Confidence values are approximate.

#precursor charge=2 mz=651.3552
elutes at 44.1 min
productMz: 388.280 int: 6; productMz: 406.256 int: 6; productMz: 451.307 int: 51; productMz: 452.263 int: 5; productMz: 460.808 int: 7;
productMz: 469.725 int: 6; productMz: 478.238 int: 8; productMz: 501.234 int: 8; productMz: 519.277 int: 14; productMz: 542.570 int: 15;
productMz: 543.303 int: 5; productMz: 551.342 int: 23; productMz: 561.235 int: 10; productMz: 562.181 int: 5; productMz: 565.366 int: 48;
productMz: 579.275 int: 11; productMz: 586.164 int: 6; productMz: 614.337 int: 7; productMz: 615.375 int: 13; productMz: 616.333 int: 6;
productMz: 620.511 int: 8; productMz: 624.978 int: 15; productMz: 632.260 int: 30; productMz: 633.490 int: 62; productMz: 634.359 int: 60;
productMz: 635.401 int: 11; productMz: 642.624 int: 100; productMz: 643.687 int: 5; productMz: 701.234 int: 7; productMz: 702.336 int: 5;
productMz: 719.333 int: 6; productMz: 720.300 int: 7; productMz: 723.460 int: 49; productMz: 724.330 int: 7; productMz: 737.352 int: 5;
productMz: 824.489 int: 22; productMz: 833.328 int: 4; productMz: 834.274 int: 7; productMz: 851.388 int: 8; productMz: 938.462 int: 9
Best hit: LSYNTASNK(+304.21), probability 0.99
Modifications: a TMTpro tag on K9 | Share of listed intensity explained: 40% | Backbone bonds with an ion: 4 of 8 | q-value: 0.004 | From protein: Large ribosomal subunit protein eL34 (RPL34, P49207) | Residues: 11-19 | Neutral mass: 1300.696 Da | Order taken from the database: L1-N4, A6-S7
Fragment ions:
451.307: y1+
478.238: b4+
565.366: y2+
579.275: b5+
634.359: y3-H2O+
719.333: b7-H2O+
720.300: b7-NH3+
723.460: y4+
737.352: b7+
824.489: y5+
851.388: b8+

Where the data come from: Source species: Homo sapiens. The digestion used trypsin. The fragmentation method was CID, and the measurements were made on Q Exactive HF.